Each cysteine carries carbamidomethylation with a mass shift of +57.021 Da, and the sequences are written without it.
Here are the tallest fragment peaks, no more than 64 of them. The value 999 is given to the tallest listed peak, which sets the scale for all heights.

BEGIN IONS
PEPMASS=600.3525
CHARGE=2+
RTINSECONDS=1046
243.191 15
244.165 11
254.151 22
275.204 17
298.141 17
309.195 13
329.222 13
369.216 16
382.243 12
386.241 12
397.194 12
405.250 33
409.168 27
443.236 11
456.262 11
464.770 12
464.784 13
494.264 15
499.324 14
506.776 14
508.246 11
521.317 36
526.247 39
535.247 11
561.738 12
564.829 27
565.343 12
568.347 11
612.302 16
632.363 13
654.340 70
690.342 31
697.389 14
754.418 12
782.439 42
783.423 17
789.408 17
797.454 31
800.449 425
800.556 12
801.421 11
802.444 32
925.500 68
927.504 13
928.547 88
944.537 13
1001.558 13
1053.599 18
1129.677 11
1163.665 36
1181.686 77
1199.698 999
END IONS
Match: ASLKPAEVEKK
Posterior probability: 99%
Formula: C53H94N14O17 | Matched intensity: 74% | Bond coverage: 8 of 10 | Protein: Large ribosomal subunit protein uL13 (rplM, A0A0H3C7X8) | Organism: Caulobacter vibrioides | Measured neutral mass: 1198.690 Da | Stretches of unproven order: P5-A6, V8-E9
Peak annotations: {"y2": 275.204, "y5": 632.363, "y7": 800.449, "y8": 928.547, "y8²⁺": 464.770, "y9²⁺": 521.317, "y10²⁺": 564.829, "b6": 568.347, "b7": 697.389, "b9": 925.500, "b10": 1053.599, "y3-H2O": 386.241, "y7-H2O": 782.439, "y7-NH3": 783.423, "y8-NH3²⁺": 456.262, "b3-H2O": 254.151, "b4-H2O": 382.243, "a3": 244.165, "p": 1199.698, "internal-PAE": 298.141}

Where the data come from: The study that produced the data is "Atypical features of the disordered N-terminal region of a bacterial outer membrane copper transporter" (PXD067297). The sample was sourced from Caulobacter vibrioides NA1000. The sample: strain: NA1000; medium: PYE. Protease used: trypsin. Recorded on timsTOF Pro.